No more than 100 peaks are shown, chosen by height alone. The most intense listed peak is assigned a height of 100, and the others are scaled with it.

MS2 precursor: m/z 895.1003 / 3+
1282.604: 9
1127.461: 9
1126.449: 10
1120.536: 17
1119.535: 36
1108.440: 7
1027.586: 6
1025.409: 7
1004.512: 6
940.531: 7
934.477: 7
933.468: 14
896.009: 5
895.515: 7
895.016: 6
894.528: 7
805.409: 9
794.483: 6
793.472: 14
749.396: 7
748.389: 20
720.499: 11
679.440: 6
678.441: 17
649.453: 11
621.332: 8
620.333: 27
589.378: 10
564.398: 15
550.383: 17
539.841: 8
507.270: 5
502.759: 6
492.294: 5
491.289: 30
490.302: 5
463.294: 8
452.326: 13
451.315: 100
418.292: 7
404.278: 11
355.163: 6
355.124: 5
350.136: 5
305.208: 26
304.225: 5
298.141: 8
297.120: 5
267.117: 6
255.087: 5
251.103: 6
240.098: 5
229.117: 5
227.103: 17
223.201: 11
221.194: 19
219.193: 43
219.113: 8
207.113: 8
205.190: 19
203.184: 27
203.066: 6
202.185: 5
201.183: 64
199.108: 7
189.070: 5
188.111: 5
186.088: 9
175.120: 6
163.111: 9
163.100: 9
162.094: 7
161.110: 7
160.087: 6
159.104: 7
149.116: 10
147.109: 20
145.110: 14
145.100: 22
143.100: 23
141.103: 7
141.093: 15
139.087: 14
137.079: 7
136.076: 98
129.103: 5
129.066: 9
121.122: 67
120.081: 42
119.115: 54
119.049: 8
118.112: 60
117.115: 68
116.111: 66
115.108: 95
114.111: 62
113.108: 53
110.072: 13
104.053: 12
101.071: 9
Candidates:
* (itraq8)-WEQGQADYMGADSFDNIK(itraq8) [confident, 99%]
Monoisotopic mass: 2682.2845 Da | Precursor mass error: -2.0 ppm | Bonds covered: 14 of 17 | Source protein: Glycogenin-1 (GYG1, P46976) | Protein positions: 325-342 | Protein's organism: Homo sapiens
Annotated peaks:
451.315 y1
564.398 y2
678.441 y3
793.472 y4
940.531 y5
1027.586 y6
491.289 b1
620.333 b2
748.389 b3
805.409 b4
933.468 b5
1004.512 b6
1119.535 b7
1282.604 b8
463.294 a1
101.071 Imm-Q
104.053 Imm-M
136.076 Imm-Y
305.208 tag ion
113.108 reporter ion
114.111 reporter ion
115.108 reporter ion
116.111 reporter ion
117.115 reporter ion
118.112 reporter ion
119.115 reporter ion
121.122 reporter ion
137.079 Imm-Y+i
492.294 b1+i
621.332 b2+i
679.440 y3+i
749.396 b3+i
934.477 b5+i
1120.536 b7+i

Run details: The sample comes from Homo sapiens. Recorded for this sample: material: uterosacral ligament connective tissue. Digest: trypsin. Measured on Q Exactive.